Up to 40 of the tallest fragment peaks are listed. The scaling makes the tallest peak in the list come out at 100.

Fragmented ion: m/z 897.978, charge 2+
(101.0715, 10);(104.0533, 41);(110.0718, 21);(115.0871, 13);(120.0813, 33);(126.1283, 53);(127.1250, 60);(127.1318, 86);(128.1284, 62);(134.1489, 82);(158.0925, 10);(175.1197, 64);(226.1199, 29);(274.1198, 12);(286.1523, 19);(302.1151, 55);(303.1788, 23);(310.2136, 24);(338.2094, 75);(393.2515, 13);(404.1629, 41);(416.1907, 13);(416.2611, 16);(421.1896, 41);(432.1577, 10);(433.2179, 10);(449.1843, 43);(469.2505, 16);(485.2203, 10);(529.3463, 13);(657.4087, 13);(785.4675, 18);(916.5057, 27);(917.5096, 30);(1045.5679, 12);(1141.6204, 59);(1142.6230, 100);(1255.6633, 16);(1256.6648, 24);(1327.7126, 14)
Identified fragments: Q immonium (101.0715) | M immonium (104.0533) | y1-NH3 (158.0925) | y1 (175.1197) | y2-NH3 (286.1523) | y2 (303.1788) | a3 (310.2136) | b3 (338.2094) | y3 (416.2611) | b4 (469.2505) | int(PQMQ) (485.2203) | y4 (529.3463) | y5 (657.4087) | y6 (785.4675) | y7 (916.5057) | y7 isotope (917.5096) | y9 (1141.6204) | y10 (1255.6633)
Interpretation: Q[-17.0265]LIMANPQMQQLIQR - 70%
Observed mass: 1793.941 Da

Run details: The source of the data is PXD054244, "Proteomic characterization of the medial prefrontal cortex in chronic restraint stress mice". Sample origin: Mus musculus. Recorded for this sample: material: medial prefrontal cortex. The proteins had been digested by trypsin. Measured on Orbitrap Fusion Lumos.